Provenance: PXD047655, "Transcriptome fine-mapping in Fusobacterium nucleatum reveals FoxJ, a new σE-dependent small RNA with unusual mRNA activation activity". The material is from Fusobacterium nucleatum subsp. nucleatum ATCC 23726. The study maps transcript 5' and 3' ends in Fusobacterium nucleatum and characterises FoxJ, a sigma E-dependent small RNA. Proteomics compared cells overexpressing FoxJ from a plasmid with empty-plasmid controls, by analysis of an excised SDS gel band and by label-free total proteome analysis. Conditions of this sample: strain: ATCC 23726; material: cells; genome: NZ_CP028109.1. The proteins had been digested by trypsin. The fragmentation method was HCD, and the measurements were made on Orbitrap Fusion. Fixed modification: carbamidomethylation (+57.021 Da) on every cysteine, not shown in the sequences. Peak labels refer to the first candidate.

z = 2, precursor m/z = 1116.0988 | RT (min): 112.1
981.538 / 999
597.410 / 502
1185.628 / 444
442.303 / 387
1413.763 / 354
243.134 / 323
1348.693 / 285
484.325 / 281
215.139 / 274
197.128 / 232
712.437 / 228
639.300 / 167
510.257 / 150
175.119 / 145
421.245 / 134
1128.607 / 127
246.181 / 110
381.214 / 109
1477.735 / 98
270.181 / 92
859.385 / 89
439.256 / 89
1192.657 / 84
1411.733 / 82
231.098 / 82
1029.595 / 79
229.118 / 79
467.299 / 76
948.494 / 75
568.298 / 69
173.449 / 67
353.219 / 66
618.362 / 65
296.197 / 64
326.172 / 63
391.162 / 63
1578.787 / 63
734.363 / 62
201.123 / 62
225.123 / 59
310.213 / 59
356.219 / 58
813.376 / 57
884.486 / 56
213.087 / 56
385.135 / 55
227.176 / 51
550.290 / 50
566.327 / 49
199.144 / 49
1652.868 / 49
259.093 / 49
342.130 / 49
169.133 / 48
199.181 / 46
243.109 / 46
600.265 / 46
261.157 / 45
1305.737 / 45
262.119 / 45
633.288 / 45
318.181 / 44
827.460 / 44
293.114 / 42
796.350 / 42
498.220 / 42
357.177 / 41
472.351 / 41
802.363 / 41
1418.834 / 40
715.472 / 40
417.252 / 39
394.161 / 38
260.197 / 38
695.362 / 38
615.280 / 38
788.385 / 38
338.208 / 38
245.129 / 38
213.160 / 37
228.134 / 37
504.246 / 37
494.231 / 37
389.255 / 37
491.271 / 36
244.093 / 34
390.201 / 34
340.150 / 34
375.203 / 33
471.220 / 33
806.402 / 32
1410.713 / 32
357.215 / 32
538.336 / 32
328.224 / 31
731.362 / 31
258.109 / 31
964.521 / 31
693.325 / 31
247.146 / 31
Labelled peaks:
246.181 → y2 +VK
472.351 → y4 +LL
715.472 → y7 +SGV
1029.595 → y11
1192.657 → y12 +Y
1305.737 → y13 +I
1418.834 → y14 +L
229.118 → b2 +DL
471.220 → b4 +NQ
600.265 → b5 +E
813.376 → b7 +NV
796.350 → b7-NH3
201.123 → a2
Match: DLNQENVLIYGAGESGVLLVK
Assignment confidence: highly likely
PTMs: none
Calculated monoisotopic mass: 2230.1845 Da
Mass error: -0.7 ppm
Explained intensity: 8%
Cleavages seen: 10 of 20
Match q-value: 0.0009
From protein: Polysaccharide biosynthesis protein (cap5D, D5RFH5)
Protein's organism: Fusobacterium nucleatum
Order not shown by the fragments: D1-L2, N3-Q4, N6-V7, G11-E14, S15-V17, V20-K21